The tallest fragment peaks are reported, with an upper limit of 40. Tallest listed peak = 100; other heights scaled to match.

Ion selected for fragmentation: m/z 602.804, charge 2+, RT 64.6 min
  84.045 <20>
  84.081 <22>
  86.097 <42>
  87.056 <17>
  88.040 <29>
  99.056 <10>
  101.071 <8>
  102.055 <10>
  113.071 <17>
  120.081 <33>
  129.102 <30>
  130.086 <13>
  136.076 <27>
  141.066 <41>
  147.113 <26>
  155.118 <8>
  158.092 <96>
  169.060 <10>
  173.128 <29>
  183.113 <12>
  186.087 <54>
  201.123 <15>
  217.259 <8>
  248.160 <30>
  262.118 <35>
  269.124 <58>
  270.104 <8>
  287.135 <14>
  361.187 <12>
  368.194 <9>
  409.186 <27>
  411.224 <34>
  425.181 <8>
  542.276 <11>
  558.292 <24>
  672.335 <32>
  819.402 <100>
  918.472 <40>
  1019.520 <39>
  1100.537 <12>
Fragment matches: 84.08: imm. K-NH3, 87.06: a1, 120.08: imm. F, 129.10: y1-H2O, 130.09: y1-NH3, 136.08: imm. Y, 147.11: y1, 158.09: a2, 169.06: b2-NH3, 173.13: int(TV-CO), 183.11: int(TV-H2O), 186.09: b2, 201.12: int(TV), 248.16: y2, 262.12: int(FN), 269.12: b3-H2O, 287.14: b3, 361.19: int(VFN), 368.19: b4-H2O, 409.19: int(FNF), 411.22: y3, 425.18: int(NFY), 558.29: y4, 672.34: y5, 819.40: y6, 918.47: y7, 1019.52: y8
Proposed sequence: NATVFNFYTK 99%
Elemental formula: C57H81N13O16
Calculated monoisotopic mass: 1203.5924 Da
Intensity explained: 79%
Bonds covered: 8 of 9
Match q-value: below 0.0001
Protein: Endolytic murein transglycosylase (mltG, A0AAX1K374)
Location: 332-341
Species: Streptococcus mutans
Precursor neutral mass: 1203.593 Da
Residues the ladder does not order: N1-A2

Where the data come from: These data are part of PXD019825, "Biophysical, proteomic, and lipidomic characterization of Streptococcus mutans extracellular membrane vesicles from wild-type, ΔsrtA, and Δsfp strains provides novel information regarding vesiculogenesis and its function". Species sampled: Streptococcus mutans serotype C. Sample conditions: material: cytoplasmic membrane; medium: Terleckyj defined medium; genotype: wild type. The proteins underwent trypsin digestion. Data were collected on Q Exactive HF.